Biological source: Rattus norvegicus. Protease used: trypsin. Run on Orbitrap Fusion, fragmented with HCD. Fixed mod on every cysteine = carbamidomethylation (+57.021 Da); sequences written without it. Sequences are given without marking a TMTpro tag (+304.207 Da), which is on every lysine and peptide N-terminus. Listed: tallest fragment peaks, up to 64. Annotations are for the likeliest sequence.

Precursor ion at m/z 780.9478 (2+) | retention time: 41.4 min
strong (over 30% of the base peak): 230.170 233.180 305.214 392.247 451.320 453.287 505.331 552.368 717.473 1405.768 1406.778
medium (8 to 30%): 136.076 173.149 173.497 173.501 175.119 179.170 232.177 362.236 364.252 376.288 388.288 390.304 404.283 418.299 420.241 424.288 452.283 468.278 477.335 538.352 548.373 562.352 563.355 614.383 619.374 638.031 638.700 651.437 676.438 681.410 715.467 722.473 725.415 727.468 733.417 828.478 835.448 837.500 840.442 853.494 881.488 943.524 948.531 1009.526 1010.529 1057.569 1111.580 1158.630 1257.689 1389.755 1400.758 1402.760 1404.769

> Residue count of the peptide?
8 residues in total.

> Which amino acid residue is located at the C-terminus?
The residue is lysine (K).

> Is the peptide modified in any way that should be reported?
No.

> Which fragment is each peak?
{"cleaved tag": 305.214, "a1": 364.252, "b1": 392.247, "y1": 451.320, "a2": 477.335, "b2": 505.331, "y2": 552.368, "b3": 619.374, "y3": 681.410, "b4": 733.417, "y4": 828.478, "b6": 1009.526}

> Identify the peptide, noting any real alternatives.
* SINNFETK: very strong
Probably co-isolated: VTQSDLYK, 2+, precursor 781.46. Ions: y2 614.383, y3 727.468, b5 835.448, b6 948.531, y7 1158.630